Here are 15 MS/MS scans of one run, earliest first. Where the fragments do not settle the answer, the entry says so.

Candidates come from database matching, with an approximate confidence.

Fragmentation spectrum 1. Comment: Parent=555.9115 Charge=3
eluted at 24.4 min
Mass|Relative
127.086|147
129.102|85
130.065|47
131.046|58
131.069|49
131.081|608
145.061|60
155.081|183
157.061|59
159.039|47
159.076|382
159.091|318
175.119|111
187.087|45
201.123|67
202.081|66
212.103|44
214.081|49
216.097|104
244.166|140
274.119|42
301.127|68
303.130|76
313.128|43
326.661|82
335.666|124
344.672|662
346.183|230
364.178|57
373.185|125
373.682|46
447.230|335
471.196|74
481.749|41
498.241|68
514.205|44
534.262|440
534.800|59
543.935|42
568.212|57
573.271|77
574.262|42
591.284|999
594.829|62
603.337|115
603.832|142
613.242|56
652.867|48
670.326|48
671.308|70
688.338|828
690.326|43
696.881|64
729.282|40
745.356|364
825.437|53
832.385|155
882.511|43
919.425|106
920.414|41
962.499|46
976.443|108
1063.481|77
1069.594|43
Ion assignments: 175.119 (y1 +R); 346.183 (y3 +GN); 447.230 (y4 +T); 534.262 (y5 +S); 591.284 (y6 +G); 688.338 (y7 +P); 344.672 (y7(2+)); 745.356 (y8 +G); 373.185 (y8(2+)); 832.385 (y9 +S); 919.425 (y10 +S); 976.443 (y11 +G); 1063.481 (y12 +S); 159.076 (b2 +SA); 216.097 (b3 +G); 303.130 (b4 +S); 573.271 (y6-H2O); 574.262 (y6-NH3); 670.326 (y7-H2O); 671.308 (y7-NH3); 335.666 (y7-H2O(2+)); 364.178 (y8-H2O(2+)); 471.196 (b5-H2O); 131.081 (a2); 127.086 (int(GP-CO)); 145.061 (int(GS)); 155.081 (int(GP)); 202.081 (int(NS)); 212.103 (int(GPG)); 274.119 (int(SW)); 301.127 (int(WN)); 159.091 (imm(W))
Candidates, best first:
  SAGSWNSGSSGPGSTGNR - 99%
Formula: C65H100N24O28

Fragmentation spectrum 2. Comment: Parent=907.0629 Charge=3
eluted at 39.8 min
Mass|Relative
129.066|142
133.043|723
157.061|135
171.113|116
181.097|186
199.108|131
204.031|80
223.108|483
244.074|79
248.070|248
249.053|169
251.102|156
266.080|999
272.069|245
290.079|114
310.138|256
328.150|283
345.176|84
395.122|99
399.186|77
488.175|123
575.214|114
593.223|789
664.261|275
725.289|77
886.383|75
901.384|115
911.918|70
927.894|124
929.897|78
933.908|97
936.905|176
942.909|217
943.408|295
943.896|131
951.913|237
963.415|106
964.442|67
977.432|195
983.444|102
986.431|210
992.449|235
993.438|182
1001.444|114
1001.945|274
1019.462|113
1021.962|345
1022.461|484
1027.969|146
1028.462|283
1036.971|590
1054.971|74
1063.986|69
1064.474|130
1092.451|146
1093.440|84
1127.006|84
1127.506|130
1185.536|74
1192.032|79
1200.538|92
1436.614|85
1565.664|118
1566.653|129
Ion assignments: 266.080 (y2 +C[Carbamidomethyl]S); 395.122 (y3 +E); 593.223 (y5 +PT); 664.261 (y6 +A); 251.102 (b2 +SY); 725.289 (b6); 963.415 (b8 +TH); 1092.451 (b9 +E); 1436.614 (b13); 1565.664 (b14 +E); 1028.462 (b17(2+) +K[Hex]TV); 1063.986 (b18(2+) +A); 248.070 (y2-H2O); 575.214 (y5-H2O); 1019.462 (b17-H2O(2+)); 1054.971 (b18-H2O(2+)); 223.108 (a2); 310.138 (a3); 901.384 (precursor-NH3(3+)); 328.150 (int(PTE)); 345.176 (int(GSTV)); 399.186 (int(APTE)); 133.043 (imm(C(cam)))
Candidates, best first:
  SYSC[Carbamidomethyl]QVTHEGSTVEK[Hex]TVAPTEC[Carbamidomethyl]S - 40%

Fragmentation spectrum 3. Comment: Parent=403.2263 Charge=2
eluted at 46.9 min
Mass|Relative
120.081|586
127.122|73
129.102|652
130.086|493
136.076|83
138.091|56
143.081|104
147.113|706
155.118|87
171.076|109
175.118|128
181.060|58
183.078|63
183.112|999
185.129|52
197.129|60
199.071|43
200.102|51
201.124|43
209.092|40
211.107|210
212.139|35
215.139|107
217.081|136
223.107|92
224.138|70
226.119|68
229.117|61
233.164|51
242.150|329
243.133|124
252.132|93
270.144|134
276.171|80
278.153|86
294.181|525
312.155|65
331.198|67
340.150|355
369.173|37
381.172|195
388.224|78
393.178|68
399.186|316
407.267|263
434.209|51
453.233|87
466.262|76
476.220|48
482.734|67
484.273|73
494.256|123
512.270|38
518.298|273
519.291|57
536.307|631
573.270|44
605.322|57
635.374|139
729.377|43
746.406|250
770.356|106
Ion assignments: 147.113 (y1 +K); 294.181 (y2 +F); 407.267 (y3 +L); 536.307 (y4 +E); 635.374 (y5 +V); 171.076 (b2 +ST[Dehydrated]); 270.144 (b3 +V); 399.186 (b4 +E); 512.270 (b5 +L); 129.102 (y1-H2O); 130.086 (y1-NH3); 276.171 (y2-H2O); 518.298 (y4-H2O); 252.132 (b3-H2O); 381.172 (b4-H2O); 494.256 (b5-H2O); 143.081 (a2); 242.150 (a3); 484.273 (a5); 155.118 (int(T[Dehydrated]V-CO)); 183.112 (int(T[Dehydrated]V)); 201.124 (int(VE-CO)); 211.107 (int(VE-H2O)); 215.139 (int(EL-CO)); 229.117 (int(VE)); 243.133 (int(EL)); 312.155 (int(T[Dehydrated]VE)); 120.081 (imm(F))
Candidates, best first:
  ST[Dehydrated]VELFK - 55%
  S[Dehydrated]TVELFK - 35%

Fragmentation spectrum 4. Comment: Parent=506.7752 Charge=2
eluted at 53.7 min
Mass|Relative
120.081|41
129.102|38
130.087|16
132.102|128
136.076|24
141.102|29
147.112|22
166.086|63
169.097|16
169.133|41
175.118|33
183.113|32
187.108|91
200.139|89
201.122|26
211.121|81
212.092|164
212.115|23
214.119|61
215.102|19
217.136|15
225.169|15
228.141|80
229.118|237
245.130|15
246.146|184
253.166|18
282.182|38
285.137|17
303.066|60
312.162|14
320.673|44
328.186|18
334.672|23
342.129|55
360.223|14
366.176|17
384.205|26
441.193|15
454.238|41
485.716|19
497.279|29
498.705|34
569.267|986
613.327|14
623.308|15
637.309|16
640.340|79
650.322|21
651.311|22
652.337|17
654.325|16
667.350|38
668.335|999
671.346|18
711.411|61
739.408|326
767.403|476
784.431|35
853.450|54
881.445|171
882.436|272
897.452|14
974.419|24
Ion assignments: 132.102 (y1 +L); 246.146 (y2 +N); 454.238 (b4); 569.267 (b5 +D); 285.137 (b5(2+)); 668.335 (b6 +V); 334.672 (b6(2+)); 767.403 (b7 +V); 384.205 (b7(2+)); 881.445 (b8 +N); 229.118 (y2-NH3); 328.186 (y3-NH3); 211.121 (b2-NH3); 650.322 (b6-H2O); 651.311 (b6-NH3); 640.340 (a6); 739.408 (a7); 853.450 (a8); 187.108 (int(DV-CO)); 214.119 (int(VN)); 215.102 (int(DV)); 342.129 (int(PED))
Candidates, best first:
  ARPEDVVNL - 99%
Formula: C43H73N13O15

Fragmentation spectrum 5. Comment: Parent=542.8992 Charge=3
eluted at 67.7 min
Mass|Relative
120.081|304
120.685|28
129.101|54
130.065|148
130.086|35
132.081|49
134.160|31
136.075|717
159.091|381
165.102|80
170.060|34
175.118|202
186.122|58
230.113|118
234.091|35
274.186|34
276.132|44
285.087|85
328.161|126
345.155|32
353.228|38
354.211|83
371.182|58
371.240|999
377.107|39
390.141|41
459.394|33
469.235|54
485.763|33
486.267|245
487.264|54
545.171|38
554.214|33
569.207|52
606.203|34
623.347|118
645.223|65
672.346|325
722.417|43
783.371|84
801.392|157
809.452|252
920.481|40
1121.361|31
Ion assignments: 175.118 (y1 +R); 274.186 (y2 +V); 371.240 (y3 +P); 186.122 (y3(2+)); 486.267 (y4 +D); 672.346 (y5 +W); 801.392 (y6 +E); 230.113 (b2 +TQ); 390.141 (b3 +C[Carbamidomethyl]); 353.228 (y3-H2O); 354.211 (y3-NH3); 469.235 (y4-NH3); 328.161 (y5-NH3(2+)); 783.371 (y6-H2O); 645.223 (b6-H2O); 136.075 (imm(Y)); 159.091 (imm(W))
Candidates, best first:
  TQC[Carbamidomethyl]TDGYEWDPVR - 99%
Formula: C69H99N19O25S

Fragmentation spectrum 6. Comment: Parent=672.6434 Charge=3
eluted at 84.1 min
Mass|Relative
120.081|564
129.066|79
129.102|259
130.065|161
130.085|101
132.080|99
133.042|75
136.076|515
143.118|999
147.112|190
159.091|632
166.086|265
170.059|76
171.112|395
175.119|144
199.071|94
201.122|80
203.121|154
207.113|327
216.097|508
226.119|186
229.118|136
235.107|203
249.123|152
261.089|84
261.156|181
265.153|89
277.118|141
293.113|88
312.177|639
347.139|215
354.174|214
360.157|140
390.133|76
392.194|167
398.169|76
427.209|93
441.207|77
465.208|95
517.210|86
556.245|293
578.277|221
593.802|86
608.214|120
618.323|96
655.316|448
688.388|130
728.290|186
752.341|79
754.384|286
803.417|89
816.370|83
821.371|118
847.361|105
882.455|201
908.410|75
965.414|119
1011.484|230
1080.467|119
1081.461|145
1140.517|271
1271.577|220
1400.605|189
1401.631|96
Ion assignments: 175.119 (y1 +R); 312.177 (y2 +H); 427.209 (y3 +D); 556.245 (y4 +E); 655.316 (y5 +V); 754.384 (y6 +V); 1011.484 (y8 +EQ); 1140.517 (y9 +E); 1271.577 (y10 +M); 1400.605 (y11 +E); 171.112 (b2 +AV); 143.118 (a2); 347.139 (int(SQM)); 360.157 (int(MVE)); 390.133 (int(EME))
Candidates, best first:
  AVSQMVEMEEQVVEDHR - 99%
Formula: C82H134N24O31S2

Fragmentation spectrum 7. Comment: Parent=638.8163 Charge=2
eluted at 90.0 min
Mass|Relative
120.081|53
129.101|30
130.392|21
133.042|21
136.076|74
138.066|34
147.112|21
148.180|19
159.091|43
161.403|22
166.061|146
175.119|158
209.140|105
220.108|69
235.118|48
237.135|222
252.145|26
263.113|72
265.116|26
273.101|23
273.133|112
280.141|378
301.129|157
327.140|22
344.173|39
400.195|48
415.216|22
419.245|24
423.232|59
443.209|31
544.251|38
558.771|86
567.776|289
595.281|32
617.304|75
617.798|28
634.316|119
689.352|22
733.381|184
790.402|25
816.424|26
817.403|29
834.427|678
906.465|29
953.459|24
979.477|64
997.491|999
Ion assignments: 175.119 (y1 +R); 634.316 (y4 +C[Carbamidomethyl]IW); 733.381 (y5 +V); 834.427 (y6 +T); 997.491 (y7 +Y); 567.776 (y8(2+) +H); 280.141 (b2 +[Carbamyl]-VH); 544.251 (b4 +YT); 344.173 (y2-NH3); 816.424 (y6-H2O); 817.403 (y6-NH3); 979.477 (y7-H2O); 558.771 (y8-H2O(2+)); 252.145 (a2); 265.116 (int(YT)); 273.133 (int(HY-CO)); 301.129 (int(HY)); 133.042 (imm(C(cam))); 136.076 (imm(Y)); 159.091 (imm(W))
Candidates, best first:
  [Carbamyl]-VHYTVC[Carbamidomethyl]IWR - 80%

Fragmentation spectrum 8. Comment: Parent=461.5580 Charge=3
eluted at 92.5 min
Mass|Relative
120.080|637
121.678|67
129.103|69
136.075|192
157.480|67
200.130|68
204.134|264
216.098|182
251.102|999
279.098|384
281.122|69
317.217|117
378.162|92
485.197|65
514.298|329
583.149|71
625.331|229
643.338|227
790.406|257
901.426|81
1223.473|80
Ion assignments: 204.134 (y2 +GK); 317.217 (y3 +L); 514.298 (y6 +GS[Dehydrated]A); 643.338 (y7 +E); 790.406 (y8 +F); 279.098 (b2 +DY); 378.162 (b3 +V); 129.103 (y1-H2O); 625.331 (y7-H2O); 901.426 (y9-NH3); 251.102 (a2); 216.098 (int(SQ)); 120.080 (imm(F)); 136.075 (imm(Y))
Candidates, best first:
  DYVSQFEGS[Dehydrated]ALGK - 85%
Formula: C62H91N15O21

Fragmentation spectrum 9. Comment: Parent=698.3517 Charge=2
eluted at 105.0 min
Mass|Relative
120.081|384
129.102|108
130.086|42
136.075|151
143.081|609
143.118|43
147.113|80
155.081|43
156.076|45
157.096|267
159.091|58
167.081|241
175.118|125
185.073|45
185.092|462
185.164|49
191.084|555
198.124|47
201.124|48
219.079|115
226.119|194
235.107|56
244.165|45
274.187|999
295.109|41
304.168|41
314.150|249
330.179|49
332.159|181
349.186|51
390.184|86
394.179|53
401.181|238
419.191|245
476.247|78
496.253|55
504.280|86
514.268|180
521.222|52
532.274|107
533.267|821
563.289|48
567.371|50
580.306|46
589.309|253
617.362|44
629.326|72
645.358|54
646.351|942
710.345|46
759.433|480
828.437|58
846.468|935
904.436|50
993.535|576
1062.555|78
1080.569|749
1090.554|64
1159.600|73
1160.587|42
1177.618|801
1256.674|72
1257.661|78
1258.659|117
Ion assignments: 175.118 (y1 +R); 274.187 (y2 +V); 476.247 (y4 +SD); 533.267 (y5 +G); 646.351 (y6 +L); 759.433 (y7 +I); 846.468 (y8 +S); 993.535 (y9 +F); 1080.569 (y10 +S); 1177.618 (y11 +P); 589.309 (y11(2+)); 219.079 (b2 +SM); 629.326 (y6-NH3); 1062.555 (y10-H2O); 532.274 (y10-NH3(2+)); 1159.600 (y11-H2O); 1160.587 (y11-NH3); 580.306 (y11-H2O(2+)); 191.084 (a2); 157.096 (int(PS-CO)); 167.081 (int(PS-H2O)); 185.092 (int(PS)); 201.124 (int(SI)); 235.107 (int(SF)); 314.150 (int(PSF-H2O)); 332.159 (int(PSF)); 419.191 (int(PSFS)); 645.358 (int(PSFSIL)); 120.081 (imm(F))
Candidates, best first:
  SMPSFSILGSDVR - 99%
Formula: C60H98N16O20S

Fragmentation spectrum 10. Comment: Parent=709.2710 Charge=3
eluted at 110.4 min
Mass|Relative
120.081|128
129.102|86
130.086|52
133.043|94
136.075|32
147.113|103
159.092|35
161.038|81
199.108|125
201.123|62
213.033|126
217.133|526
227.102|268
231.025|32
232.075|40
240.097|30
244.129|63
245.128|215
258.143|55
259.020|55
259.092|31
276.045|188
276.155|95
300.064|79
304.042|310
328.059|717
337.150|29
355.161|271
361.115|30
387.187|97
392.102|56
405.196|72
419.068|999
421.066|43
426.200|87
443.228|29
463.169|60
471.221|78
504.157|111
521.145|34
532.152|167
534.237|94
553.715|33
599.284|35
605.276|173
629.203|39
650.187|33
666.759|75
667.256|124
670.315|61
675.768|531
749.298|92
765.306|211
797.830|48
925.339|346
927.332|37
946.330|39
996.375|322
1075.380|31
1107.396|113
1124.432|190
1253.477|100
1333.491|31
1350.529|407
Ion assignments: nothing assigned
Candidates, best first: unknown

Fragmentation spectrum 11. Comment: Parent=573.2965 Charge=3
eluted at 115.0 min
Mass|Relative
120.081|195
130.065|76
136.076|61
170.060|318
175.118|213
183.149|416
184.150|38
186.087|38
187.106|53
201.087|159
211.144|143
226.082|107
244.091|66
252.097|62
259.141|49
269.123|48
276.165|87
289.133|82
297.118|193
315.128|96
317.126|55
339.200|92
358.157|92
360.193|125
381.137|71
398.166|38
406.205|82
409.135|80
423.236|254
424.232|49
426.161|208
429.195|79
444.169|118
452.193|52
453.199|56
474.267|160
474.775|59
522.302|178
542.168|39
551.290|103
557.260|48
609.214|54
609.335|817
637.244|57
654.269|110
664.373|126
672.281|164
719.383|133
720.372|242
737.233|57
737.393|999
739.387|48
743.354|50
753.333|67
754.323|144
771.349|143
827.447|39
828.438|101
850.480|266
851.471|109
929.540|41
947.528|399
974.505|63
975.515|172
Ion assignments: 175.118 (y1 +R); 276.165 (y2 +T); 423.236 (y3 +F); 522.302 (y4 +V); 609.335 (y5 +S); 737.393 (y6 +Q); 850.480 (y7 +I); 947.528 (y8 +P); 474.267 (y8(2+)); 244.091 (b2 +EN); 315.128 (b3 +A); 444.169 (b4 +E); 557.260 (b5 +L); 672.281 (b6 +D); 771.349 (b7 +V); 259.141 (y2-NH3); 406.205 (y3-NH3); 719.383 (y6-H2O); 720.372 (y6-NH3); 360.193 (y6-H2O(2+)); 226.082 (b2-H2O); 297.118 (b3-H2O); 426.161 (b4-H2O); 654.269 (b6-H2O); 753.333 (b7-H2O); 754.323 (b7-NH3); 743.354 (a7); 183.149 (int(PI-CO)); 186.087 (int(NA)); 187.106 (int(SV)); 201.087 (int(AE)); 211.144 (int(PI)); 339.200 (int(PIQ)); 358.157 (int(ELD)); 429.195 (int(AELD)); 120.081 (imm(F))
Candidates, best first:
  ENAELDVPIQSVFTR - 99%
Formula: C75H120N20O26

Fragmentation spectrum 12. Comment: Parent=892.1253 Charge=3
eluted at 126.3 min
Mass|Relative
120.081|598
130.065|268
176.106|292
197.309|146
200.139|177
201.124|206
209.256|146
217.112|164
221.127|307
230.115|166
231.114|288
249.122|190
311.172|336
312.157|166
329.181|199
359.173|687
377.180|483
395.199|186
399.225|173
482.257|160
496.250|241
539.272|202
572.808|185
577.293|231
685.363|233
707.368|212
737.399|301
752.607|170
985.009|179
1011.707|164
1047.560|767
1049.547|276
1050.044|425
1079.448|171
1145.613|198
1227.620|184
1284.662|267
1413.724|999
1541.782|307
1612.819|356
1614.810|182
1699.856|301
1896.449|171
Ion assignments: 395.199 (y3 +GYR); 496.250 (y4 +T); 737.399 (y6 +QL); 1047.560 (y9 +PNV); 572.808 (y10(2+) +P); 1413.724 (y12 +WT[Dehydrated]); 707.368 (y12(2+)); 1541.782 (y13 +Q); 1612.819 (y14 +A); 1699.856 (y15 +S); 1049.547 (y19(2+)); 249.122 (b2 +FT); 377.180 (b3 +Q); 577.293 (b5 +VT); 231.114 (b2-H2O); 359.173 (b3-H2O); 221.127 (a2); 201.124 (int(VT)); 230.115 (int(TQ)); 311.172 (int(PNV)); 329.181 (int(TQV)); 399.225 (int(VTPT)); 120.081 (imm(F)); 1050.044 (y19(2+) 13C)
Candidates, best first:
  FTQVTPTSLSAQWT[Dehydrated]PPNVQLTGYR - 85%
Formula: C122H184N32O36

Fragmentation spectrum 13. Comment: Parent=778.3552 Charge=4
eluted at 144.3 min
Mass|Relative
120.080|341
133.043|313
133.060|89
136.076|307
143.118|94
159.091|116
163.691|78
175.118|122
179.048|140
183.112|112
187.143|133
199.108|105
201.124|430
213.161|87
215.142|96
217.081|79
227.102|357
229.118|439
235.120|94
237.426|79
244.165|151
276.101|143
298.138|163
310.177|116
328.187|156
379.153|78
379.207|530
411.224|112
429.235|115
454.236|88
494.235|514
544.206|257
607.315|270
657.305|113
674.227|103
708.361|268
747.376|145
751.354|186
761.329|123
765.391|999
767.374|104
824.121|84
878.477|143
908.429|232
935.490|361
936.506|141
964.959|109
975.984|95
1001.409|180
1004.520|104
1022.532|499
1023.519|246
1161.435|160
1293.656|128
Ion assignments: nothing assigned
Candidates, best first: no confident match

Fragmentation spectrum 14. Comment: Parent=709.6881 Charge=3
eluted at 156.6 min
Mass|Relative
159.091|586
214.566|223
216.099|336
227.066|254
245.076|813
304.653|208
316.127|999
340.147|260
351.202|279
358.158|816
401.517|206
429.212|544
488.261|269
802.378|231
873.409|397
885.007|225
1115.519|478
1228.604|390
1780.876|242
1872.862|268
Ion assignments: 351.202 (y3 +FGK); 488.261 (y4 +H); 802.378 (y6 +QE[Carbamidomethyl]); 873.409 (y7 +A); 1115.519 (y9 +NQ); 1228.604 (y10 +L); 245.076 (b2 +ED); 358.158 (b3 +L); 227.066 (b2-H2O); 340.147 (b3-H2O); 316.127 (int(WE)); 429.212 (int(IWE)); 159.091 (imm(W))
Candidates, best first:
  EDLIWELLNQAQE[Carbamidomethyl]HFGK - 60%
  EDLIWELLNQAQEH[Carbamidomethyl]FGK - 15%

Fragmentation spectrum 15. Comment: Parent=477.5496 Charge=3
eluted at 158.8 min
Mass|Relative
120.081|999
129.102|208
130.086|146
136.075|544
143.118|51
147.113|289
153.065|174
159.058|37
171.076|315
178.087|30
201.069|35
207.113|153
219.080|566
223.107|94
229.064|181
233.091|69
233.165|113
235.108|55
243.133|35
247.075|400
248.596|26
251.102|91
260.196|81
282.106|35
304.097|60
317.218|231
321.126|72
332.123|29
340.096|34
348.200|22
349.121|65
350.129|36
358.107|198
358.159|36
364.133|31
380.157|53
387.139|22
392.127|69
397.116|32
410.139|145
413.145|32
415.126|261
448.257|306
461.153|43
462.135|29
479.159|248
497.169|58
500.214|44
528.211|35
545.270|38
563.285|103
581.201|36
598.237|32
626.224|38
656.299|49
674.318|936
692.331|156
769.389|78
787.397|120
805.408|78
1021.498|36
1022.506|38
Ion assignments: 147.113 (y1 +K); 260.196 (y2 +L); 317.218 (y3 +G); 448.257 (y4 +M); 563.285 (y5 +D); 674.318 (y6 +E[Dehydrated]); 787.397 (y7 +L); 1021.498 (y9 +SF); 247.075 (b2 +DM); 410.139 (b3 +Y); 497.169 (b4 +S); 129.102 (y1-H2O); 130.086 (y1-NH3); 545.270 (y5-H2O); 656.299 (y6-H2O); 769.389 (y7-H2O); 229.064 (b2-H2O); 392.127 (b3-H2O); 479.159 (b4-H2O); 626.224 (b5-H2O); 219.080 (a2); 207.113 (int(SF-CO)); 223.107 (int(YS-CO)); 233.091 (int(YS-H2O)); 235.108 (int(SF)); 251.102 (int(YS)); 304.097 (int(DMG)); 340.096 (int(E[Dehydrated]DM-H2O)); 358.107 (int(E[Dehydrated]DM)); 415.126 (int(E[Dehydrated]DMG)); 120.081 (imm(F)); 136.075 (imm(Y)); 1022.506 (y9 13C)
Candidates, best first:
  DMYSFLE[Dehydrated]DMGLK - 80%
  DMYSFLED[Dehydrated]MGLK - 5%

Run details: Source organism: Homo sapiens. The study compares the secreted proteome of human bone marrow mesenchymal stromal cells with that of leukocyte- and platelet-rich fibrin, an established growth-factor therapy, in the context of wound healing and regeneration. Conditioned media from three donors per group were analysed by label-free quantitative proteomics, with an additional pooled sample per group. Sample details: material: L-PRF conditioned medium; extract: conditioned medium, 3 kDa ultrafiltration. Protein cleavage by trypsin. Which instrument and fragmentation? LTQ Orbitrap Elite and HCD.